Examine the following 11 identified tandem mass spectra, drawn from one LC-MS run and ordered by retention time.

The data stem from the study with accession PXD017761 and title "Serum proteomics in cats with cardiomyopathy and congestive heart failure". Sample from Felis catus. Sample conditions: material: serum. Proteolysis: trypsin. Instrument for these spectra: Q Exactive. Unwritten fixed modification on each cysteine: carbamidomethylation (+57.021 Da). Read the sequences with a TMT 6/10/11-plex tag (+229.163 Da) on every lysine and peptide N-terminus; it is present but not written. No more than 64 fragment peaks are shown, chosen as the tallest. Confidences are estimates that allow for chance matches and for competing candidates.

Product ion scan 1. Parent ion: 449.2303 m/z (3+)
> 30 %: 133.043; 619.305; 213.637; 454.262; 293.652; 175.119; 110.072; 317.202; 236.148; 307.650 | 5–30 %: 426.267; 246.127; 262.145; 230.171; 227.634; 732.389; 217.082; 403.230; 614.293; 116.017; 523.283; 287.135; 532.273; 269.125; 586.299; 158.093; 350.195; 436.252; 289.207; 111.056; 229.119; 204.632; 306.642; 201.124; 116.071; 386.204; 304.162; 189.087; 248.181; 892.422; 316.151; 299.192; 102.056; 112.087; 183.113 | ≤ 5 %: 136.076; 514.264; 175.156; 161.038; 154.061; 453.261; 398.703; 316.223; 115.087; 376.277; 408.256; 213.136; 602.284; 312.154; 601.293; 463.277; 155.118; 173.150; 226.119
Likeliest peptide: SHCISEVER (very strong)
Labelled peaks: [(102.056, "imm E"), (110.072, "imm H"), (112.087, "imm R-NH3"), (133.043, "imm C(cam)"), (158.093, "y1-NH3"), (175.119, "y1"), (183.113, "int IS-H2O"), (189.087, "int SE-CO"), (201.124, "int IS"), (217.082, "int SE"), (227.634, "b2 2+"), (229.119, "int EV"), (230.171, "cleaved tag"), (287.135, "y2-NH3"), (289.207, "a1"), (304.162, "y2"), (307.650, "b3 2+"), (316.151, "int SEV"), (317.202, "b1"), (386.204, "y3-NH3"), (398.703, "b5-H2O 2+"), (403.230, "y3"), (426.267, "a2"), (436.252, "b2-H2O"), (454.262, "b2"), (514.264, "y4-H2O"), (532.273, "y4"), (586.299, "a3"), (601.293, "y5-H2O"), (602.284, "y5-NH3"), (614.293, "b3"), (619.305, "y5"), (732.389, "y6"), (892.422, "y7")]

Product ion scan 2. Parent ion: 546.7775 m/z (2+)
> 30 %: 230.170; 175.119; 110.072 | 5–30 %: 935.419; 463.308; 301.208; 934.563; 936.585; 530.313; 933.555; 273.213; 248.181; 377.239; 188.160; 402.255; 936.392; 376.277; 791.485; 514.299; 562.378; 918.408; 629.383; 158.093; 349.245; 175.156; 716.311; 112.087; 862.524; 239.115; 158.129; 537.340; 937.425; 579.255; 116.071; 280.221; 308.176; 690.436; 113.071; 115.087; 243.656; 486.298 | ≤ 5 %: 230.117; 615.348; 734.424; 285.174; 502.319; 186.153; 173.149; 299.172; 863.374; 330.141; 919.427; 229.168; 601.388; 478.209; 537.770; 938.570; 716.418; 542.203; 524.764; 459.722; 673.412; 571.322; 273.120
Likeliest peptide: FHTMGDR (strong)
Labelled peaks: [(110.072, "imm H"), (112.087, "imm R-NH3"), (158.093, "y1-NH3"), (175.119, "y1"), (230.170, "cleaved tag"), (273.120, "y2-NH3"), (330.141, "y3-NH3"), (349.245, "a1"), (377.239, "b1"), (459.722, "b6 2+"), (478.209, "y4"), (486.298, "a2"), (514.299, "b2"), (537.770, "parent-H2O 2+"), (579.255, "y5"), (615.348, "b3"), (716.311, "y6")]

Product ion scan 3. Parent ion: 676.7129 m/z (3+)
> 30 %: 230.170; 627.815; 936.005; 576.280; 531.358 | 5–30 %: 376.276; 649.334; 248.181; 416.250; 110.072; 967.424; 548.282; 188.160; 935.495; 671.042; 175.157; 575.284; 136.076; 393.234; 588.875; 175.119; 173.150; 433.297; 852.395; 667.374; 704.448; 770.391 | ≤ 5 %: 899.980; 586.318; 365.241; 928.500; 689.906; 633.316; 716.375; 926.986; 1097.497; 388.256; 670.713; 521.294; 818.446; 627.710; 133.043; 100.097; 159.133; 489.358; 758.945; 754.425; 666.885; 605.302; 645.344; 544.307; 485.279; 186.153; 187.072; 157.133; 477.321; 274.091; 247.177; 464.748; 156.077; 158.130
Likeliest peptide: YQESDDKSQIK (very strong)
Labelled peaks: [(136.076, "imm Y"), (230.170, "cleaved tag"), (365.241, "a1"), (376.276, "y1"), (393.234, "b1"), (489.358, "y2"), (521.294, "b2"), (531.358, "y5 2+"), (588.875, "y6 2+"), (633.316, "b3-NH3"), (670.713, "parent-H2O 3+"), (671.042, "parent-NH3 3+"), (689.906, "y8 2+"), (704.448, "y4"), (754.425, "y9 2+"), (770.391, "b9 2+"), (818.446, "y10 2+"), (852.395, "b5"), (967.424, "b6")]

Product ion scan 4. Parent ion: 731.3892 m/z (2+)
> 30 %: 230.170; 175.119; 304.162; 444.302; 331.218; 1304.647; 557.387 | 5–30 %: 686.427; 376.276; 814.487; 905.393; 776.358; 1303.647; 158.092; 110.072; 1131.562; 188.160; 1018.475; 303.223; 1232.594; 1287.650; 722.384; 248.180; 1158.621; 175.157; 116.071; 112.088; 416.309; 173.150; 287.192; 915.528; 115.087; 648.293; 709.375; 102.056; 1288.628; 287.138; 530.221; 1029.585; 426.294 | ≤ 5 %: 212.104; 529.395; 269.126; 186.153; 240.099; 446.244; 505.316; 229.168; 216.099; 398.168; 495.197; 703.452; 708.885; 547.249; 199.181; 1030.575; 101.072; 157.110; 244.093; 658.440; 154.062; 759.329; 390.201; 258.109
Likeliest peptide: TLIEQTNEER (very strong)
Labelled peaks: [(101.072, "imm Q"), (102.056, "imm E"), (112.088, "imm R-NH3"), (157.110, "y1-H2O"), (158.092, "y1-NH3"), (175.119, "y1"), (216.099, "int TN"), (230.170, "cleaved tag"), (240.099, "int EQ-H2O"), (244.093, "int NE"), (258.109, "int EQ"), (287.138, "y2-NH3"), (303.223, "a1"), (304.162, "y2"), (331.218, "b1"), (416.309, "a2"), (426.294, "b2-H2O"), (444.302, "b2"), (529.395, "a3"), (530.221, "y4-NH3"), (547.249, "y4"), (557.387, "b3"), (648.293, "y5"), (686.427, "b4"), (722.384, "parent-H2O 2+"), (759.329, "y6-NH3"), (776.358, "y6"), (814.487, "b5"), (905.393, "y7"), (915.528, "b6"), (1018.475, "y8"), (1029.585, "b7"), (1131.562, "y9"), (1158.621, "b8"), (1287.650, "b9")]

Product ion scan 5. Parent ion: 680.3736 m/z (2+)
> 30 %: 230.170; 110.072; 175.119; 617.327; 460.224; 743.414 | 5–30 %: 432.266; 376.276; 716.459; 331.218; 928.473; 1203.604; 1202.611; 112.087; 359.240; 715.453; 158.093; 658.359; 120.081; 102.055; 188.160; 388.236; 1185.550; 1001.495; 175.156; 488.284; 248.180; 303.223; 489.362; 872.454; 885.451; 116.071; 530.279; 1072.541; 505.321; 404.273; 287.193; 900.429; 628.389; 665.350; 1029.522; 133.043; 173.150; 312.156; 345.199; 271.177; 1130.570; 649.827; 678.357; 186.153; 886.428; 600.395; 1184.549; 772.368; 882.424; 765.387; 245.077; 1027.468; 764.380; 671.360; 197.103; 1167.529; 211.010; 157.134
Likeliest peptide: TTPVDEEALR (very strong)
Labelled peaks: [(102.055, "imm E"), (112.087, "imm R-NH3"), (158.093, "y1-NH3"), (175.119, "y1"), (230.170, "cleaved tag"), (271.177, "y2-NH3"), (303.223, "a1"), (312.156, "int PVD"), (331.218, "b1"), (359.240, "y3"), (404.273, "a2"), (432.266, "b2"), (488.284, "y4"), (600.395, "a4"), (617.327, "y5"), (628.389, "b4"), (671.360, "parent-H2O 2+"), (743.414, "b5"), (872.454, "b6"), (928.473, "y8"), (1001.495, "b7"), (1029.522, "y9"), (1072.541, "b8")]

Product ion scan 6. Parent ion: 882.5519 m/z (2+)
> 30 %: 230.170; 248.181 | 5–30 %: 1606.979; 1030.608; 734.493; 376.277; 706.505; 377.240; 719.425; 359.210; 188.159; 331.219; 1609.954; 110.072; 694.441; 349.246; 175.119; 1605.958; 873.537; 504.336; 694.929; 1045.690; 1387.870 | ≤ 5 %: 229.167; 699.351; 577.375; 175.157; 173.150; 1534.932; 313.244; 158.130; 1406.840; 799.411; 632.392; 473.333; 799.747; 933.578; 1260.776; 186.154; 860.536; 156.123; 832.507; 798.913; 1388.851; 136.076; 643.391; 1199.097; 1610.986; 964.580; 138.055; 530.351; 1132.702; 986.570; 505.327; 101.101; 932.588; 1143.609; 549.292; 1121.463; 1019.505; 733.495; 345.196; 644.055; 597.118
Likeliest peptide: FKPTLSQQK (very strong)
Labelled peaks: [(230.170, "cleaved tag"), (349.246, "a1"), (376.277, "y1"), (377.240, "b1"), (504.336, "y2"), (632.392, "y3"), (694.441, "y8 2+"), (694.929, "b8 2+"), (706.505, "a2"), (719.425, "y4"), (734.493, "b2"), (832.507, "y5"), (873.537, "parent-H2O 2+"), (932.588, "b4"), (1030.608, "y7"), (1045.690, "b5"), (1132.702, "b6"), (1260.776, "b7"), (1387.870, "y8"), (1388.851, "b8")]

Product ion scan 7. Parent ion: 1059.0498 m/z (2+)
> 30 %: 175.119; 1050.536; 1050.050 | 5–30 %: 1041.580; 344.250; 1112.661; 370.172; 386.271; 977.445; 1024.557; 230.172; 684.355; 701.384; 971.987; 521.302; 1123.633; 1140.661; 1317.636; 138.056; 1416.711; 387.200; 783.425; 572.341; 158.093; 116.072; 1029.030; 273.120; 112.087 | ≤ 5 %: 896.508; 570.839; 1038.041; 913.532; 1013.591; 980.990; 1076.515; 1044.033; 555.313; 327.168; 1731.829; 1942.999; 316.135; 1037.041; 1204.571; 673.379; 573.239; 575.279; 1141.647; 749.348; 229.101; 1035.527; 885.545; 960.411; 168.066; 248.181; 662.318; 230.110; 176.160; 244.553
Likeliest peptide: RGEEVLQVPMSSTSPDR (very strong)
Labelled peaks: [(112.087, "imm R-NH3"), (158.093, "y1-NH3"), (175.119, "y1"), (229.101, "int PM"), (230.172, "cleaved tag"), (273.120, "y2-NH3"), (316.135, "int PMS"), (370.172, "y3-NH3"), (386.271, "b1"), (387.200, "y3"), (555.313, "b3-NH3"), (570.839, "b8 2+"), (572.341, "b3"), (575.279, "y5"), (662.318, "y6"), (684.355, "b4-NH3"), (701.384, "b4"), (749.348, "y7"), (783.425, "b5-NH3"), (885.545, "a6"), (896.508, "b6-NH3"), (913.532, "b6"), (960.411, "y9-NH3"), (971.987, "b16 2+"), (977.445, "y9"), (1024.557, "b7-NH3"), (1041.580, "b7"), (1050.050, "parent-H2O 2+"), (1050.536, "parent-NH3 2+"), (1076.515, "y10"), (1112.661, "a8"), (1123.633, "b8-NH3"), (1140.661, "b8"), (1204.571, "y11"), (1317.636, "y12"), (1416.711, "y13"), (1731.829, "y16"), (1942.999, "b16")]

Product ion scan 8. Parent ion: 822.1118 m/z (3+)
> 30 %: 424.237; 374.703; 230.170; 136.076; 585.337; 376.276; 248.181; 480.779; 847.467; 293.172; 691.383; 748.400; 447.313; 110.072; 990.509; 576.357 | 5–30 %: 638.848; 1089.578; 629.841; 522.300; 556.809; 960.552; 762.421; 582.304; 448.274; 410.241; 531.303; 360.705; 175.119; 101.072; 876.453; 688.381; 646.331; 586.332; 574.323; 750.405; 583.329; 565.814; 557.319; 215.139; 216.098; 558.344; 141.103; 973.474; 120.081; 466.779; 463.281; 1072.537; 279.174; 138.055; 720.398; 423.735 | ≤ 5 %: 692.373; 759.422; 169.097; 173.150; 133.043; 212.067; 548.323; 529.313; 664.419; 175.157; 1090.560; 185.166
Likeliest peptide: FAHYVITSQVVNNADEAK (very strong)
Labelled peaks: [(101.072, "imm Q"), (110.072, "imm H"), (120.081, "imm F"), (136.076, "imm Y"), (215.139, "int IT"), (216.098, "int SQ"), (230.170, "cleaved tag"), (293.172, "b3 2+"), (374.703, "b4 2+"), (376.276, "y1"), (424.237, "b5 2+"), (447.313, "y2"), (448.274, "b2"), (480.779, "b6 2+"), (522.300, "b7-H2O 2+"), (531.303, "b7 2+"), (558.344, "y3-H2O"), (565.814, "b8-H2O 2+"), (576.357, "y3"), (585.337, "b3"), (629.841, "b9-H2O 2+"), (638.848, "b9 2+"), (688.381, "b10 2+"), (691.383, "y4"), (748.400, "b4"), (762.421, "y5"), (847.467, "b5"), (960.552, "b6"), (973.474, "y7-NH3"), (990.509, "y7"), (1089.578, "y8")]

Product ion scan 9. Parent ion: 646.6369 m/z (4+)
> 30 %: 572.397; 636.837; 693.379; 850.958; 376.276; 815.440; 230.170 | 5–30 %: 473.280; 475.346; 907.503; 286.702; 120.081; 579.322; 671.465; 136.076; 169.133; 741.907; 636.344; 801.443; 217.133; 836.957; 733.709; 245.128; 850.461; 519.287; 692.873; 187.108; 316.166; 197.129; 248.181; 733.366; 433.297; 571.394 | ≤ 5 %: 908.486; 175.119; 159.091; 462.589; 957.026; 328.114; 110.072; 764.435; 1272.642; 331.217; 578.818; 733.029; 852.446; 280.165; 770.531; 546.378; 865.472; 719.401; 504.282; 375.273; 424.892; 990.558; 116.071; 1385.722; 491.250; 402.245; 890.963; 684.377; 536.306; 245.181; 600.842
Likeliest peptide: TCPKPDDLPFAIVVPVK (very strong)
Labelled peaks: [(120.081, "imm F"), (169.133, "int VP-CO"), (197.129, "int VP"), (217.133, "int PF-CO"), (230.170, "cleaved tag"), (245.128, "int PF"), (286.702, "y3 2+"), (316.166, "int PFA"), (328.114, "int PDD"), (331.217, "b1"), (376.276, "y1"), (473.280, "b4 2+"), (475.346, "y2"), (491.250, "b2"), (572.397, "y3"), (579.322, "b6 2+"), (636.837, "b7 2+"), (671.465, "y4"), (684.377, "b8-H2O 2+"), (693.379, "b8 2+"), (741.907, "b9 2+"), (770.531, "y5"), (815.440, "b10 2+"), (850.958, "b11 2+"), (907.503, "b12 2+"), (957.026, "b13 2+")]

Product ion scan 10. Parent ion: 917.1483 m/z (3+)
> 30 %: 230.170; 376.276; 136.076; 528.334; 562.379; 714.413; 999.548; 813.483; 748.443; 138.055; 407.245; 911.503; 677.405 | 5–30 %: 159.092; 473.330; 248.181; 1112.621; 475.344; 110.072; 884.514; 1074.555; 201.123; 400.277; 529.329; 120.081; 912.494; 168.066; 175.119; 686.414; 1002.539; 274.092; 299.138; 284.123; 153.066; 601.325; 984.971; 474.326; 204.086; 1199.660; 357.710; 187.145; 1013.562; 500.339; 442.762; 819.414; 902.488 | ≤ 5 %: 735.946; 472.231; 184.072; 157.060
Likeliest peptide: GLQWVADISSSGGSTYYADSVK (strong)
Labelled peaks: [(136.076, "imm Y"), (159.092, "imm W"), (201.123, "int IS"), (230.170, "cleaved tag"), (376.276, "y1"), (400.277, "b2"), (475.344, "y2"), (500.339, "a3"), (528.334, "b3"), (562.379, "y3"), (677.405, "y4"), (714.413, "b4"), (748.443, "y5"), (813.483, "b5"), (884.514, "b6"), (911.503, "y6"), (999.548, "b7"), (1074.555, "y7"), (1112.621, "b8"), (1199.660, "b9")]

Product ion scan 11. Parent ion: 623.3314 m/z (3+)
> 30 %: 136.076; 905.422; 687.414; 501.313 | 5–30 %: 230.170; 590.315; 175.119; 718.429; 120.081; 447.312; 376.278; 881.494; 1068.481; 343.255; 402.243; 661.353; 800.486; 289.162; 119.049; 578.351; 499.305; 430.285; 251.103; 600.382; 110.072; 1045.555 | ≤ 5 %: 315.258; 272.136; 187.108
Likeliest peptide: LSCAEDYLSVVLNR (very strong)
Labelled peaks: [(136.076, "imm Y"), (175.119, "y1"), (187.108, "int SV"), (230.170, "cleaved tag"), (272.136, "y2-NH3"), (289.162, "y2"), (315.258, "a1"), (343.255, "b1"), (402.243, "y3"), (430.285, "b2"), (501.313, "y4"), (590.315, "b3"), (600.382, "y5"), (661.353, "b4"), (687.414, "y6"), (905.422, "b6"), (1068.481, "b7")]